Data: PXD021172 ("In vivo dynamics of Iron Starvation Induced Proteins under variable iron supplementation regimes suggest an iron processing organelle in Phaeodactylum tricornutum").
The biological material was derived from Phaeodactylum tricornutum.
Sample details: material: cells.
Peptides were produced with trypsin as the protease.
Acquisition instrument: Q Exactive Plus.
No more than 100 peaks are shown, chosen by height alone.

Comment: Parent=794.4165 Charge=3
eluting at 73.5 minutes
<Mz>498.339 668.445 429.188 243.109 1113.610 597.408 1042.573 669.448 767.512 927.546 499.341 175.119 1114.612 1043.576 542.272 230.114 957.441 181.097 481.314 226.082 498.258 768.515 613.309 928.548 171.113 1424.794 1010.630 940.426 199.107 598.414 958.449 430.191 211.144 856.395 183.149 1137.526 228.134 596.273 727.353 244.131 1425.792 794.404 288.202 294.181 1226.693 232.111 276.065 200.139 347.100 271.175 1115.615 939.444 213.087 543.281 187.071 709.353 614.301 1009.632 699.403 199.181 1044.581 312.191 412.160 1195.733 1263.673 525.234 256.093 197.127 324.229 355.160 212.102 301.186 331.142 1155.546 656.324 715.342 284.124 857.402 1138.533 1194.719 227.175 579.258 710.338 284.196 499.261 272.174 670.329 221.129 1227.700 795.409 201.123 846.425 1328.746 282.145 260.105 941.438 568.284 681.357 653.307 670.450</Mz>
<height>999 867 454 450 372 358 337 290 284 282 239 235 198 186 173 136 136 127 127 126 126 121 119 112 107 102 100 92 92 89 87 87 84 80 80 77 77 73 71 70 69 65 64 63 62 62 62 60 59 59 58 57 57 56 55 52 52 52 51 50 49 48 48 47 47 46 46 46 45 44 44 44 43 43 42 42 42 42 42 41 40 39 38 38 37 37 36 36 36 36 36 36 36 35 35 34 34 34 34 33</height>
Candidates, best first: {"NQWLAGGETPTIADC[Carbamidomethyl]VAVPILR": "secure, 99%"}
Elemental formula: C105H169N29O32S
Precursor error: +2.8 ppm
Explained intensity: 82%
Bonds covered: 18 of 21
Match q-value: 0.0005
Protein match: Glutathione S-transferase (PTTT1_LOCUS40471, A0A8J9XAF6)
Location: 161-182
Fragment assignments:
171.113: internal VA
175.119: y1
181.097: internal TP-H2O
183.149: internal PI-CO
187.071: internal GE
197.127: internal VP
199.107: internal TP
199.181: internal IL-CO
211.144: internal PI
226.082: b2-NH3
227.175: internal IL
232.111: internal C[Carbamidomethyl]V-CO
243.109: b2
260.105: internal C[Carbamidomethyl]V
271.175: y2-NH3
276.065: internal DC[Carbamidomethyl]
288.202: y2
294.181: internal PTI-H2O
312.191: internal PTI
324.229: internal PIL
331.142: internal C[Carbamidomethyl]VA
347.100: internal ADC[Carbamidomethyl]
412.160: b3-NH3
429.188: b3
430.191: b3 13C
481.314: y4-NH3
498.258: internal PTIAD
498.339: y4
499.261: internal PTIAD 13C
499.341: y4 13C
542.272: b4
597.408: y5
598.414: y5 13C
613.309: b5
653.307: b6-NH3
668.445: y6
669.448: y6 13C
670.329: b6
670.450: y6 13C2
727.353: b7
767.512: y7
768.515: y7 13C
856.395: b8
857.402: b8 13C
927.546: y8
928.548: y8 13C
957.441: b9
958.449: b9 13C
1042.573: y9
1043.576: y9 13C
1044.581: y9 13C2
1113.610: y10
1114.612: y10 13C
1115.615: y10 13C2
1137.526: b11-H2O
1138.533: b11-H2O 13C
1155.546: b11
1226.693: y11
1227.700: y11 13C
1424.794: y13
1425.792: y13 13C